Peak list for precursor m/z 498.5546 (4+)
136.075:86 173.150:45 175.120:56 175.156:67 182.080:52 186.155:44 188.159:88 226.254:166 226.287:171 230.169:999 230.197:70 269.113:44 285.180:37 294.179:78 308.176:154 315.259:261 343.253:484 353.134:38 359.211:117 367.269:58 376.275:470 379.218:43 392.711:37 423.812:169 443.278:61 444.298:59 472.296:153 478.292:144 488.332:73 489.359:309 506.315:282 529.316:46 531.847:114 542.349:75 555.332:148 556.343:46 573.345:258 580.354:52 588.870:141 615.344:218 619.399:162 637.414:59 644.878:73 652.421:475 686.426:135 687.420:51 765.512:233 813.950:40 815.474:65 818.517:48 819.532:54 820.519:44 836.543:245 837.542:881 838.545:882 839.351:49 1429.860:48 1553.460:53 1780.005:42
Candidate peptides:
1. (+229.16)-ELTLENSELK(+229.16)K(+229.16) | 0.99
Modifications: a TMT 6/10/11-plex tag on the N-terminus, a TMT 6/10/11-plex tag on K10 and a TMT 6/10/11-plex tag on K11 | Molecular formula: C80[13C]12H158N17[15N]3O27 | Calculated mass: 1990.1919 Da | Mass error: -1.3 ppm | Share of listed intensity explained: 32% | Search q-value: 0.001 | From protein: Centromere protein F (CENPF, P49454) | Position in protein: 2666-2676 | Neutral mass: 1990.189 Da | Order not fixed by the main ion series: none
Peak labels:
136.075 86 unassigned
173.150 45 unassigned
175.120 56 unassigned
175.156 67 unassigned
182.080 52 unassigned
186.155 44 unassigned
188.159 88 unassigned
226.254 166 unassigned
226.287 171 unassigned
230.169 999 intact tag
230.197 70 unassigned
269.113 44 unassigned
285.180 37 unassigned
294.179 78 unassigned
308.176 154 unassigned
315.259 261 unassigned
343.253 484 unassigned
353.134 38 unassigned
359.211 117 b1
367.269 58 y2++
376.275 470 y1
379.218 43 unassigned
392.711 37 unassigned
423.812 169 y3++
443.278 61 unassigned
444.298 59 a2
472.296 153 b2
478.292 144 unassigned
488.332 73 y4++
489.359 309 unassigned
506.315 282 unassigned
529.316 46 unassigned
531.847 114 y5++
542.349 75 unassigned
555.332 148 b3-H2O
556.343 46 unassigned
573.345 258 b3
580.354 52 y6-NH3++
588.870 141 y6++
615.344 218 unassigned
619.399 162 unassigned
637.414 59 unassigned
644.878 73 y7-NH3++
652.421 475 unassigned
686.426 135 b4
687.420 51 int(SELK(+229.16))
765.512 233 unassigned
813.950 40 unassigned
815.474 65 b5
818.517 48 unassigned
819.532 54 unassigned
820.519 44 unassigned
836.543 245 unassigned
837.542 881 unassigned
838.545 882 unassigned
839.351 49 unassigned
1429.860 48 unassigned
1553.460 53 unassigned
1780.005 42 unassigned

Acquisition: Species sampled: Homo sapiens. The sample: strain: SaOS-2; material: osteosarcoma cells; tmt mix: MST4 overexpression and empty vector control, three replicates each. Digestion protease: trypsin. Instrument and fragmentation method: Orbitrap Fusion, HCD.